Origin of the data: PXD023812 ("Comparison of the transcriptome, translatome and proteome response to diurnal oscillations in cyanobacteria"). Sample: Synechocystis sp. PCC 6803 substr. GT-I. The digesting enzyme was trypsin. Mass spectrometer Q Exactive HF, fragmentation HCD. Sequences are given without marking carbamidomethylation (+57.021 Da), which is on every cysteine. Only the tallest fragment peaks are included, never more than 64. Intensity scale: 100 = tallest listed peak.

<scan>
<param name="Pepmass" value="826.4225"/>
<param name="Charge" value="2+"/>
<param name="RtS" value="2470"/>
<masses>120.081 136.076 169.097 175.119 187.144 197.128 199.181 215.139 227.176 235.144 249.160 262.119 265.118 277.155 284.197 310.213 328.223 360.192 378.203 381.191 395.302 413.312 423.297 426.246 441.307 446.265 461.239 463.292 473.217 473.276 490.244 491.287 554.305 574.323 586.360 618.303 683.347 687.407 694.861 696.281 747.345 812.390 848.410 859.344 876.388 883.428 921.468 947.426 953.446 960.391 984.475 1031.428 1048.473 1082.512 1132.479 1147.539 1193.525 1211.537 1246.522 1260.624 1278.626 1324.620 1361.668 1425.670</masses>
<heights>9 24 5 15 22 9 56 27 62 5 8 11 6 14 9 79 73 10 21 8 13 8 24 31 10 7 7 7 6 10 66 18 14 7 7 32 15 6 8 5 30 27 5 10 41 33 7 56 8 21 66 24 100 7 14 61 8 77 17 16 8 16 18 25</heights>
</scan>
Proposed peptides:
#1 ILTLYTAEEQPAM(ox)R | 99%
Chemical formula: C72H118N18O24S; Share of listed intensity explained: 84%; Backbone bonds with an ion: 10 of 13; Protein match: Twitching mobility protein (pilT, P74349); Protein positions: 316-329; Taxon: Synechocystis sp.; Stretches of unproven order: P11-M13
Matched peaks: 175.119 y1, 490.244 y4, 618.303 y5, 747.345 y6, 876.388 y7, 947.426 y8, 1048.473 y9, 1211.537 y10, 1324.620 y11, 1425.670 y12, 227.176 b2, 328.223 b3, 441.307 b4, 426.246 y4-CH4SO, 473.217 y4-NH3, 554.305 y5-CH4SO, 683.347 y6-CH4SO, 812.390 y7-CH4SO, 883.428 y8-CH4SO, 984.475 y9-CH4SO, 1147.539 y10-CH4SO, 1193.525 y10-H2O, 1260.624 y11-CH4SO, 1361.668 y12-CH4SO, 310.213 b3-H2O, 423.297 b4-H2O, 586.360 b5-H2O, 687.407 b6-H2O, 199.181 a2, 413.312 a4, 169.097 int PA, 187.144 int LT-CO, 197.128 int LT-H2O, 215.139 int LT, 249.160 int LY-CO, 265.118 int YT, 277.155 int LY, 360.192 int TLY-H2O, 378.203 int TLY, 491.287 int LTLY, 136.076 imm Y